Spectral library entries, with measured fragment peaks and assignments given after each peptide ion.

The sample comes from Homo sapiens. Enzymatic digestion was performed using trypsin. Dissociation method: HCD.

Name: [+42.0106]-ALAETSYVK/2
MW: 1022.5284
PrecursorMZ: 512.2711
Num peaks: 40
111.045 15
129.055 11
129.102 13 y1-H2O
130.086 12 y1-NH3
136.076 16 imm Y
147.112 20 y1
155.081 4
157.133 32 int LA-CO
173.092 10 int AE-CO
175.118 3
185.128 25 int LA
199.144 4 a2
201.087 18 int AE
227.139 100 b2
228.169 3 y2-H2O
246.182 18 y2
251.102 4 int SY
298.176 17 b3
314.172 5 int LAE
334.139 9 int TSY-H2O
352.149 6 int TSY
353.148 4
409.243 5 y3
427.217 3 b4
435.187 4
435.271 3
444.188 3
463.184 6
489.296 3
496.277 21 y4
534.221 4
542.186 3
597.324 45 y5
626.398 4
667.860 3
708.354 16 y6-H2O
713.429 6
726.365 58 y6
779.387 10 y7-H2O
797.406 53 y7
Chance of being right: 99%

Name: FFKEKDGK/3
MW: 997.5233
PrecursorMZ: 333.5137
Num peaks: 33
103.054 5
110.071 6
120.080 100 imm F
129.102 31 y1-H2O
130.086 2 y1-NH3
137.116 4
147.112 2 y1
186.123 2 y2-H2O
203.121 3
204.133 11 y2
223.153 3
240.133 3
251.149 3
267.148 4 a2
276.169 3 int FK
288.027 3
319.159 5 y3
344.187 4 y6-NH3++
352.699 6 y6++
355.159 1
385.723 2
405.211 2 int FKE
417.227 2 y7-H2O++
417.724 3
426.232 13 y7++
447.256 3 y4
558.288 5 y5-H2O
572.334 1
576.296 13 y5
630.326 2
648.332 2
673.385 2
704.389 4 y6
Chance of being right: 99%

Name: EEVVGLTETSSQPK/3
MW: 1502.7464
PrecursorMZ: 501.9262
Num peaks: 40
129.103 19 y1-H2O
143.119 25 int GL-CO
147.114 6 y1
149.046 16
171.115 6 int GL
171.151 16
189.089 9 int TS
195.078 17
203.104 11
213.088 24
226.157 20 y2-H2O
231.100 21 a2
239.097 6
241.083 20 b2-H2O
244.167 66 y2
254.152 16
256.168 6 int VVG
259.094 14 b2
274.190 28
281.053 38
299.064 100
312.158 22
338.171 15
340.152 38 b3-H2O
344.979 17
353.218 9
355.200 15 y3-NH3
359.030 15
399.687 11
411.226 11
415.040 30
430.215 13 y8-H2O++
443.621 7
459.260 21 y4
515.270 9 y10-H2O++
546.293 44 y5
647.341 70 y6
758.378 20 y7-H2O
776.385 13 y7
859.416 16 y8-H2O
Chance of being right: 99%